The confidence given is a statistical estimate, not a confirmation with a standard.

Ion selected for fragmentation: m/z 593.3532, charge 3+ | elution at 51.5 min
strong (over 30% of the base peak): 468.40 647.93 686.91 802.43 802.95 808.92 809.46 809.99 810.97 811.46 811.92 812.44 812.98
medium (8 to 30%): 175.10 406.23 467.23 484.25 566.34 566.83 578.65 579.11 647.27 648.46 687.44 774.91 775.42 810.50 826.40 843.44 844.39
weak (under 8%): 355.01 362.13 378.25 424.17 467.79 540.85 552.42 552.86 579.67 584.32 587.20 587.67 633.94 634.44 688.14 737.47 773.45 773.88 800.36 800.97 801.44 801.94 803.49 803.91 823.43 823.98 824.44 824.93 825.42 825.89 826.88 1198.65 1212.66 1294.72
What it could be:
* [TMTpro]-TPK[TMTpro]PVYPPDR, probability 99%
Calculated mass: 1777.0384 Da; Mass error: -0.3 ppm; Bond coverage: 5 of 9; Protein match: Putative secreted protein (KY5_3505, A0A291QAL8); Protein's organism: Streptomyces formicae; Order taken from the database: P2-K3, P4-V5, P7-D9
Labelled peaks: 647.93 [b6++], 802.43 [b9++], 686.91 [y9++], 468.40 [b3++], 406.23 [b1+], 484.25 [y4+], 843.44 [y7+], 566.34 [b5++], 467.23 [y4-NH3+], 844.39 [y7+ M+1], 647.27 [y5+], 175.10 [y1+], 826.40 [y7-NH3+], 825.42 [y7-H2O+], 1294.72 [b6+], 378.25 [a1+]

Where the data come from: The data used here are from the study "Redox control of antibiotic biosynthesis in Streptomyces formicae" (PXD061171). The sample derives from Streptomyces formicae. Sample details: material: whole-cell biomass; medium: SFM agar; time: 5 days growth. Protease: trypsin. Measured on Orbitrap Eclipse (CID). Expect fragment mass errors of up to 0.5 m/z.